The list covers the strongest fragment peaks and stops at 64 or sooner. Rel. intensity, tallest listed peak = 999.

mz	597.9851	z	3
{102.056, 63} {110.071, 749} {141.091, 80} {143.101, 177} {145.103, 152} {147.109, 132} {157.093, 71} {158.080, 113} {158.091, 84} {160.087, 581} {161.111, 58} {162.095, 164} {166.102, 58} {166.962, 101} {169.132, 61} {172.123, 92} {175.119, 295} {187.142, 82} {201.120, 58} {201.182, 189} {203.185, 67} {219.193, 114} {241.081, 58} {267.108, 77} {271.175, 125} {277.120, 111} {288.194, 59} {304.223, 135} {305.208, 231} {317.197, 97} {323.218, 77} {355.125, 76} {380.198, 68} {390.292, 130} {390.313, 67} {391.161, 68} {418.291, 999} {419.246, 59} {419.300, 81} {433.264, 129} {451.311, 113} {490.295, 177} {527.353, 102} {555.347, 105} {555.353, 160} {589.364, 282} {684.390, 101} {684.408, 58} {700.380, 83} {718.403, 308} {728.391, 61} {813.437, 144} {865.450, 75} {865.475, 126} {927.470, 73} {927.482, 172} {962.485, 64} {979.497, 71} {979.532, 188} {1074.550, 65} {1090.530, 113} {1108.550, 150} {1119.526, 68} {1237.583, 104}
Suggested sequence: [iTRAQ8plex]-LHEENFEVTTLR
ID confidence: high, 99%
Modifications: an iTRAQ 8-plex tag on the N-terminus
Molecular formula: C72[13C]7H126N21[15N]O25
Theoretical neutral mass: 1790.9470 Da
Mass error: -7.5 ppm
Explained intensity: 51%
Cleavages seen: 9 of 11
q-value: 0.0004
Source protein: CCA tRNA nucleotidyltransferase 1, mitochondrial (Trnt1, Q8K1J6)
Order not shown by the fragments: T9-L11
Peak assignments: 102.06 -> immonium E, 110.07 -> immonium H, 158.09 -> y(1)-NH3, 175.12 -> y(1), 201.12 -> VT internal, 267.11 -> HE internal, 271.18 -> y(2)-NH3, 391.16 -> ENF internal, 418.29 -> b(1), 490.30 -> y(4), 527.35 -> a(2), 555.35 -> b(2), 589.36 -> y(5), 684.39 -> b(3), 718.40 -> y(6), 813.44 -> b(4), 865.48 -> y(7), 927.48 -> b(5), 962.49 -> y(8)-NH3, 979.53 -> y(8), 1074.55 -> b(6), 1108.55 -> y(9), 1237.58 -> y(10)

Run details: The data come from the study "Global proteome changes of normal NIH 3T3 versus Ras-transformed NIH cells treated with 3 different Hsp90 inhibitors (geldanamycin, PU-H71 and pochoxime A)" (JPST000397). Sample: Mus musculus. Sample details: material: cultured fibroblast cells; time: 24 h treatment; medium: DMEM with 10% fetal bovine serum; mixed in run: normal NIH-3T3 and Ras-transformed NIH-3T3 cells treated with vehicle (DMSO), geldanamycin, PU-H71 or pochoxime A. The protease here was trypsin. The instrument in this experiment was TripleTOF 5600.